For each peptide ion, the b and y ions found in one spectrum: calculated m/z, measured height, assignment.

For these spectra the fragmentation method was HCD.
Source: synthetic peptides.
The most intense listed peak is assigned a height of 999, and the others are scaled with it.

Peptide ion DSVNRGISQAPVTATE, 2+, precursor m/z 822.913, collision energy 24
1396.718 Th, 108 <b14>
1343.691 Th, 9 <y13>
1325.681 Th, 101 <b13>
1224.633 Th, 375 <b12>
1125.565 Th, 9 <b11>
1073.547 Th, 16 <y11>
1028.512 Th, 999 <b10>
957.475 Th, 306 <b9>
903.442 Th, 109 <y9>
829.416 Th, 83 <b8>
816.410 Th, 29 <y8>
749.386 Th, 289 <b15^2>
742.384 Th, 419 <b7>
721.884 Th, 11 <y14^2>
698.863 Th, 173 <b14^2>
688.351 Th, 213 <y7>
672.349 Th, 16 <y13^2>
663.344 Th, 237 <b13^2>
629.300 Th, 13 <b6>
617.314 Th, 753 <y6>
612.820 Th, 148 <b12^2>
572.279 Th, 55 <b5>
563.286 Th, 115 <b11^2>
520.261 Th, 7 <y5>
514.760 Th, 101 <b10^2>
479.241 Th, 15 <b9^2>
421.193 Th, 269 <y4>
320.145 Th, 95 <y3>
302.135 Th, 82 <b3>
249.108 Th, 508 <y2>
203.066 Th, 8 <b2>
148.060 Th, 64 <y1>

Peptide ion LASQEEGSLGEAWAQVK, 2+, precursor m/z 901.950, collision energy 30
1618.771 Th, 118 <y15>
1403.680 Th, 452 <y13>
1274.638 Th, 480 <y12>
1145.595 Th, 693 <y11>
1088.573 Th, 280 <y10>
1001.541 Th, 437 <y9>
888.457 Th, 999 <y8>
831.436 Th, 164 <y7>
715.326 Th, 76 <b7>
702.393 Th, 338 <y6>
631.356 Th, 249 <y5>
529.262 Th, 154 <b5>
445.277 Th, 396 <y4>
400.219 Th, 151 <b4>
374.240 Th, 175 <y3>
272.160 Th, 107 <b3>
246.181 Th, 244 <y2>
185.128 Th, 357 <b2>
147.113 Th, 241 <y1>

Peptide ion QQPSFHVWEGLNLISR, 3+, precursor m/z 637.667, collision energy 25
1186.658 Th, 45 <y10>
1087.589 Th, 196 <y9>
901.510 Th, 150 <y8>
827.939 Th, 999 <y14^2>
824.405 Th, 13 <b7>
779.412 Th, 42 <y13^2>
772.468 Th, 208 <y7>
735.896 Th, 22 <y12^2>
725.337 Th, 8 <b6>
715.446 Th, 35 <y6>
662.362 Th, 36 <y11^2>
602.362 Th, 204 <y5>
593.833 Th, 10 <y10^2>
570.267 Th, 29 <b9^2>
544.298 Th, 14 <y9^2>
505.746 Th, 9 <b8^2>
488.319 Th, 72 <y4>
412.706 Th, 13 <b7^2>
375.235 Th, 101 <y3>
363.172 Th, 30 <b6^2>
301.685 Th, 24 <y5^2>
262.151 Th, 52 <y2>
257.124 Th, 152 <b2>
244.663 Th, 8 <y4^2>
175.119 Th, 10 <y1>

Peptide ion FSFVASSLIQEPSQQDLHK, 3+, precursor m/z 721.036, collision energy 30
1322.670 Th, 143 <y11>
1209.586 Th, 226 <y10>
1081.527 Th, 317 <y9>
964.000 Th, 119 <y17^2>
952.485 Th, 999 <y8>
890.465 Th, 119 <y16^2>
840.931 Th, 269 <y15^2>
805.413 Th, 190 <y14^2>
718.381 Th, 81 <y12^2>
661.839 Th, 84 <y11^2>
640.341 Th, 90 <y5>
605.297 Th, 87 <y10^2>
476.746 Th, 178 <y8^2>
397.256 Th, 70 <y3>
382.176 Th, 152 <b3>
284.172 Th, 103 <y2>
235.108 Th, 368 <b2>
147.113 Th, 311 <y1>

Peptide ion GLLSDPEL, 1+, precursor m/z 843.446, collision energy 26
786.424 Th, 2 <y7>
712.351 Th, 75 <b7>
673.340 Th, 49 <y6>
583.309 Th, 18 <b6>
560.256 Th, 57 <y5>
486.256 Th, 101 <b5>
473.224 Th, 139 <y4>
371.229 Th, 23 <b4>
358.197 Th, 999 <y3>
284.197 Th, 93 <b3>
261.145 Th, 16 <y2>
171.113 Th, 22 <b2>

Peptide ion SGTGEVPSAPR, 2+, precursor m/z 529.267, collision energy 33
913.474 Th, 14 <y9>
812.426 Th, 176 <y8>
755.405 Th, 74 <y7>
626.362 Th, 222 <y6>
531.241 Th, 23 <b6>
527.294 Th, 999 <y5>
432.173 Th, 64 <b5>
430.241 Th, 34 <y4>
343.209 Th, 13 <y3>
313.685 Th, 7 <y6^2>
303.130 Th, 14 <b4>
272.172 Th, 40 <y2>
264.150 Th, 44 <y5^2>
246.108 Th, 46 <b3>
175.119 Th, 16 <y1>
145.061 Th, 26 <b2>

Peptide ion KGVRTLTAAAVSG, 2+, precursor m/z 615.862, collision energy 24
1102.621 Th, 13 <y12>
1068.652 Th, 77 <b11>
969.584 Th, 179 <b10>
898.547 Th, 53 <b9>
827.510 Th, 22 <b8>
756.473 Th, 8 <b7>
655.425 Th, 12 <b6>
578.346 Th, 354 <b12^2>
534.830 Th, 999 <b11^2>
485.296 Th, 754 <b10^2>
449.777 Th, 100 <b9^2>
414.259 Th, 12 <b8^2>
404.214 Th, 10 <y5>
333.177 Th, 14 <y4>
285.192 Th, 5 <b3>
262.140 Th, 63 <y3>
163.071 Th, 110 <y2>

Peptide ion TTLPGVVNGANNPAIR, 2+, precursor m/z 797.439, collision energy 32
1278.691 Th, 531 <y13>
1181.639 Th, 127 <y12>
1124.617 Th, 63 <y11>
1025.549 Th, 526 <y10>
926.480 Th, 579 <y9>
812.437 Th, 268 <y8>
755.416 Th, 74 <y7>
696.391 Th, 139 <y14^2>
684.379 Th, 115 <y6>
639.849 Th, 999 <y13^2>
570.336 Th, 42 <y5>
569.329 Th, 14 <b6>
456.293 Th, 123 <y4>
288.203 Th, 40 <y2>
203.103 Th, 92 <b2>
175.119 Th, 96 <y1>

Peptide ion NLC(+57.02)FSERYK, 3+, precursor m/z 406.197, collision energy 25
989.451 Th, 14 <y7>
829.420 Th, 134 <y6>
682.352 Th, 325 <y5>
595.320 Th, 70 <y4>
551.771 Th, 240 <y8^2>
495.229 Th, 999 <y7^2>
466.277 Th, 50 <y3>
415.214 Th, 483 <y6^2>
388.165 Th, 14 <b3>
341.680 Th, 126 <y5^2>
310.176 Th, 18 <y2>
298.164 Th, 28 <y4^2>
233.642 Th, 14 <y3^2>
228.134 Th, 87 <b2>
147.113 Th, 50 <y1>

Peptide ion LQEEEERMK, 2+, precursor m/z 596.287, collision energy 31
1078.483 Th, 65 <y8>
1045.462 Th, 32 <b8>
950.425 Th, 999 <y7>
914.421 Th, 45 <b7>
821.382 Th, 259 <y6>
692.340 Th, 136 <y5>
629.278 Th, 5 <b5>
563.297 Th, 101 <y4>
539.745 Th, 257 <y8^2>
500.235 Th, 17 <b4>
475.716 Th, 77 <y7^2>
457.714 Th, 8 <b7^2>
434.254 Th, 69 <y3>
411.195 Th, 13 <y6^2>
371.193 Th, 80 <b3>
278.153 Th, 25 <y2>
242.150 Th, 396 <b2>
147.113 Th, 40 <y1>

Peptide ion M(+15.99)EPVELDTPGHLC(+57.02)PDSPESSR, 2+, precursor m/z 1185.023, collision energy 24
1896.839 Th, 44 <y17>
1794.767 Th, 42 <b16>
1767.797 Th, 93 <y16>
1707.735 Th, 288 <b15>
1654.713 Th, 116 <y15>
1539.686 Th, 365 <y14>
1495.656 Th, 185 <b13>
1438.638 Th, 639 <y13>
1341.585 Th, 55 <y12>
1335.625 Th, 212 <b12>
1284.564 Th, 57 <y11>
1222.541 Th, 156 <b11>
1147.505 Th, 216 <y10>
1046.984 Th, 999 <y19^2>
1034.421 Th, 392 <y9>
948.923 Th, 90 <y17^2>
931.408 Th, 259 <b8>
884.402 Th, 128 <y16^2>
874.390 Th, 484 <y8>
830.360 Th, 393 <b7>
770.346 Th, 114 <y14^2>
715.333 Th, 136 <b6>
662.310 Th, 818 <y6>
602.249 Th, 198 <b5>
575.278 Th, 189 <y5>
473.206 Th, 85 <b4>
374.138 Th, 38 <b3>
349.183 Th, 107 <y3>
277.085 Th, 94 <b2>
175.119 Th, 76 <y1>

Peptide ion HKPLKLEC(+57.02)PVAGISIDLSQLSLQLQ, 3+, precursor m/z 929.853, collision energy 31
1758.957 Th, 29 <b16>
1443.814 Th, 74 <b13>
1330.730 Th, 44 <b12>
1321.241 Th, 32 <b24^2>
1273.708 Th, 71 <b11>
1264.699 Th, 184 <b23^2>
1202.671 Th, 88 <b10>
1200.670 Th, 81 <b22^2>
1144.621 Th, 157 <y10>
1144.128 Th, 146 <b21^2>
1100.612 Th, 196 <b20^2>
1044.070 Th, 288 <b19^2>
1006.550 Th, 126 <b8>
980.040 Th, 208 <b18^2>
936.524 Th, 353 <b17^2>
916.510 Th, 25 <y8>
879.982 Th, 745 <b16^2>
846.520 Th, 90 <b7>
822.469 Th, 146 <b15^2>
765.927 Th, 250 <b14^2>
722.411 Th, 392 <b13^2>
701.419 Th, 48 <y6>
665.869 Th, 188 <b12^2>
637.358 Th, 180 <b11^2>
604.393 Th, 21 <b5>
601.839 Th, 155 <b10^2>
588.335 Th, 85 <y5>
552.305 Th, 34 <b9^2>
503.779 Th, 82 <b8^2>
501.303 Th, 64 <y4>
476.298 Th, 35 <b4>
388.219 Th, 173 <y3>
266.161 Th, 643 <b2>
260.160 Th, 964 <y2>
147.076 Th, 999 <y1>

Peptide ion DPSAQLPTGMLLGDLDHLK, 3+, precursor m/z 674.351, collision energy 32
1409.746 Th, 95 <y13>
1312.693 Th, 38 <y12>
1211.645 Th, 67 <y11>
1154.624 Th, 31 <y10>
1111.545 Th, 90 <b11>
1023.583 Th, 161 <y9>
998.461 Th, 331 <b10>
910.499 Th, 550 <y8>
867.421 Th, 287 <b9>
797.415 Th, 999 <y7>
761.919 Th, 114 <y14^2>
740.394 Th, 133 <y6>
705.376 Th, 358 <y13^2>
625.367 Th, 171 <y5>
612.299 Th, 432 <b6>
512.295 Th, 100 <y9^2>
512.283 Th, 100 <y4>
499.215 Th, 160 <b5>
455.753 Th, 120 <y8^2>
399.211 Th, 18 <y7^2>
397.256 Th, 175 <y3>
371.156 Th, 60 <b4>
313.187 Th, 42 <y5^2>
300.119 Th, 127 <b3>
260.197 Th, 57 <y2>
213.087 Th, 106 <b2>
147.113 Th, 44 <y1>

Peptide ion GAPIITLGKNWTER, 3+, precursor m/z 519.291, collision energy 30
1217.664 Th, 35 <y10>
1104.580 Th, 93 <y9>
1003.532 Th, 92 <y8>
890.448 Th, 220 <y7>
833.426 Th, 46 <y6>
714.404 Th, 398 <y12^2>
705.331 Th, 223 <y5>
665.878 Th, 321 <y11^2>
609.336 Th, 999 <y10^2>
591.289 Th, 134 <y4>
552.793 Th, 424 <y9^2>
502.270 Th, 171 <y8^2>
445.728 Th, 122 <y7^2>
417.217 Th, 15 <y6^2>
405.209 Th, 87 <y3>
353.169 Th, 16 <y5^2>
226.119 Th, 70 <b3>
175.119 Th, 99 <y1>
129.066 Th, 102 <b2>